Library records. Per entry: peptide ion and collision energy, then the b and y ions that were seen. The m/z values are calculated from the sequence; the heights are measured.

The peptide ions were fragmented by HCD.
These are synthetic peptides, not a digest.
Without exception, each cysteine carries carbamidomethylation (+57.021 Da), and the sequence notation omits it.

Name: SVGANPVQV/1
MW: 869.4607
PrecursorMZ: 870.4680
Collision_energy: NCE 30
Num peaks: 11
187.1077 5 b2+
244.1292 8 b3+
246.1448 49 y2+
315.1663 6 b4+
345.2133 7 y3+
429.2092 19 b5+
442.2660 100 y4+
526.2620 10 b6+
556.3090 11 y5+
625.3304 18 b7+
753.3890 10 b8+

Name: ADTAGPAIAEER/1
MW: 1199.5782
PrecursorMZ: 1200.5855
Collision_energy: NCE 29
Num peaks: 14
175.1190 15 y1+
304.1616 20 y2+
416.1776 1 b5+
504.2412 3 y4+
584.2675 6 b7+
617.3253 1 y5+
697.3515 6 b8+
768.3887 4 b9+
785.4152 4 y7+
842.4366 3 y8+
897.4312 1 b10+
913.4738 3 y9+
1014.5214 100 y10+
1026.4739 2 b11+

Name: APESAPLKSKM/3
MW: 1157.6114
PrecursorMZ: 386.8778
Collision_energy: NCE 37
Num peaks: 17
150.0583 42 y1+
169.0972 25 b2+
247.1438 4 y4++
278.1533 46 y2+
352.2122 86 y6++
365.1853 61 y3+
385.1718 100 b4+
387.7307 7 y7++
431.2468 3 y8++
456.2089 3 b5+
493.2803 96 y4+
495.7681 4 y9++
606.3643 38 y5+
703.4171 73 y6+
774.4542 11 y7+
861.4863 9 y8+
990.5289 4 y9+

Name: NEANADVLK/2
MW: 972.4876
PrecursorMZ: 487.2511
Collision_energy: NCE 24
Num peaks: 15
147.1128 11 y1+
244.0928 42 b2+
260.1969 12 y2+
315.1299 9 b3+
330.1898 1 y6++
359.2653 4 y3+
365.7083 1 y7++
429.1729 1 b4+
430.2296 1 y8++
474.2922 5 y4+
545.3293 10 y5+
615.2369 1 b6+
659.3723 34 y6+
730.4094 100 y7+
859.4520 8 y8+

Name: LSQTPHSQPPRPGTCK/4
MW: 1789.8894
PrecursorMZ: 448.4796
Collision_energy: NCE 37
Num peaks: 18
147.1128 16 y1+
201.1234 12 b2+
307.1435 7 y2+
408.2133 7 y7++
422.2120 28 y11+++
454.5630 15 y12+++
456.7396 50 y8++
537.2723 4 b10++
562.2654 18 y5+
564.2849 15 y10++
632.8144 41 y11++
681.3408 17 y12++
718.3665 5 y6+
815.4193 21 y7+
912.4720 100 y8+
1040.5305 18 y9+
1127.5626 61 y10+
1264.6215 6 y11+

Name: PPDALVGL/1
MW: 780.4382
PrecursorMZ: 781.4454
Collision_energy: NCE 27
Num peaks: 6
310.1397 11 b3+
381.1768 20 b4+
494.2609 65 b5+
593.3293 100 b6+
650.3508 14 b7+
684.3926 12 y7+

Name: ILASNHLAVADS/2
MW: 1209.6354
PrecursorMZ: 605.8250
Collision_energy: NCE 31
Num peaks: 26
106.0499 34 y1+
221.0768 87 y2+
227.1754 100 b2+
292.1139 16 y3+
298.2125 17 b3+
318.6768 2 b6++
375.2189 5 b7++
391.1823 10 y4+
410.7374 13 b8++
460.2716 7 b9++
495.7902 2 b10++
499.2875 2 b5+
549.2829 6 y11++
553.3036 4 b11++
575.3035 3 y6+
636.3464 27 b6+
712.3624 5 y7+
749.4304 27 b7+
820.4676 72 b8+
826.4053 4 y8+
913.4374 14 y9+
919.5359 53 b9+
984.4745 70 y10+
990.5731 31 b10+
1097.5586 19 y11+
1105.6000 10 b11+

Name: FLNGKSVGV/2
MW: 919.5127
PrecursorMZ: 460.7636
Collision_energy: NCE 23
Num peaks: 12
118.0863 5 y1+
175.1077 12 y2+
261.1598 33 b2+
330.6874 1 y7++
375.2027 4 b3+
489.3031 2 y5+
546.3246 13 y6+
560.3191 1 b5+
660.3675 100 y7+
746.4196 7 b7+
773.4516 12 y8+
803.4410 6 b8+

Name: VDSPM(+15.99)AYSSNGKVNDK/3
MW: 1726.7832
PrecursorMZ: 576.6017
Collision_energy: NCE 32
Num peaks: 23
147.1128 13 y1+
215.1026 57 b2+
262.1397 9 y2+
302.1347 13 b3+
330.6874 4 y6++
376.1827 17 y3+
387.7089 2 y7++
431.2249 6 y8++
474.7409 13 y9++
475.2511 25 y4+
556.2725 27 y10++
591.7911 35 y11++
660.3675 16 y6+
665.3088 32 y12++
713.8352 100 y13++
757.3512 38 y14++
774.4105 10 y7+
814.8647 21 y15++
861.4424 17 y8+
948.4745 37 y9+
1111.5378 25 y10+
1182.5750 23 y11+
1329.6104 2 y12+

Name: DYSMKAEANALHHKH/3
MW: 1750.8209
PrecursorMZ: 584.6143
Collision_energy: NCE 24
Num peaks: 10
156.0768 100 y1+
366.1296 7 b3+
464.2490 7 y8++
558.2896 14 y4+
564.2889 14 y10++
628.3364 14 y11++
693.8566 7 y12++
734.8355 14 b13++
737.3726 50 y13++
798.8830 79 b14++